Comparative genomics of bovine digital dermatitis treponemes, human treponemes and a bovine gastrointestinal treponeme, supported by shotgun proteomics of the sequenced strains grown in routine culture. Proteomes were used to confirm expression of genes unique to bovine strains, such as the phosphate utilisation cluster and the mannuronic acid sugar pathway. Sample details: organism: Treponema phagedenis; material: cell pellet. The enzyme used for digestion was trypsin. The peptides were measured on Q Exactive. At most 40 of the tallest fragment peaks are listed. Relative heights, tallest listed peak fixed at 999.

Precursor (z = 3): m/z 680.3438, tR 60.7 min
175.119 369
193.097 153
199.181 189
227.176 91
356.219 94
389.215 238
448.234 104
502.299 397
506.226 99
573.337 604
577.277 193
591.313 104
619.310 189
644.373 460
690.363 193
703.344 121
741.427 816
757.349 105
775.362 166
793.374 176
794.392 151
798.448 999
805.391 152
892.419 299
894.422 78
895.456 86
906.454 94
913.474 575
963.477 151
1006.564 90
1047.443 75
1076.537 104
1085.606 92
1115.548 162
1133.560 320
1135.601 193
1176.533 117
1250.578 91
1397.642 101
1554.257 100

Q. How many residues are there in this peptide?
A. It has 19 residues.

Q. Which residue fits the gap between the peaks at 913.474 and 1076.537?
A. The two peaks differ by 163.063; this matches tyrosine (Y), residue mass 163.063.

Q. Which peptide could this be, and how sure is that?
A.
1) KDDFISSIGYDGPAAIVDR [very strong, 99%]

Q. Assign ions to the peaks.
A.
mz,ion
175.119,y1
389.215,y3
502.299,y4
573.337,y5
644.373,y6
741.427,y7
798.448,y8
913.474,y9
1076.537,y10
1133.560,y11
506.226,b4
619.310,b5
793.374,b7
906.454,b8
963.477,b9
895.456,y9-H2O
448.234,y9-H2O++
1115.548,y11-H2O
775.362,b7-H2O
591.313,a5

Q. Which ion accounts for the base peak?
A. m/z 798.448 is assigned as y8, that is, the last 8 residues (GPAAIVDR), charge 1+.

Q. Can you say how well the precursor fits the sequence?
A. The mass error is +4.3 ppm, as the calculated m/z is 680.3409.

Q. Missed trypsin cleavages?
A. The missed-cleavage count is 1, with no cut after K1.